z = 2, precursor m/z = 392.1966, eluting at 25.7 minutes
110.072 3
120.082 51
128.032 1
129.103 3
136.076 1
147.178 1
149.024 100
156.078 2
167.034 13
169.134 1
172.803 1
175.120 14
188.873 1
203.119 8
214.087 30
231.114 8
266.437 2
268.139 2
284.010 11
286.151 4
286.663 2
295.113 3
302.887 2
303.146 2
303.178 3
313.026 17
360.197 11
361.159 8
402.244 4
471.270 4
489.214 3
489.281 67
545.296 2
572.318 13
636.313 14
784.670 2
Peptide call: FM[Oxidation]SVQR (very high)
Modifications: oxidation on M2
Formula: C33H54N10O10S
Monoisotopic mass: 782.3745 Da
Mass error: +5.3 ppm
Intensity explained: 47%
Bonds covered: 5 of 5
Protein match: Heterogeneous nuclear ribonucleoprotein F (HNRNPF, P52597)
Position in protein: 201-206
Protein's organism: Homo sapiens
Order not shown by the fragments: none
Fragment assignments:
489.281,y_4
120.082,F immonium
636.313,y_5
175.120,y_1
572.318,y_5-CH4SO
360.197,precursor-CH4SO++
231.114,b_2-CH4SO
402.244,y_3
471.270,y_4-H2O
286.151,y_2-NH3
303.178,y_2
295.113,b_2

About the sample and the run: The biological source of the sample is Homo sapiens. Peptides were generated by digestion with trypsin. The fragmentation method was HCD.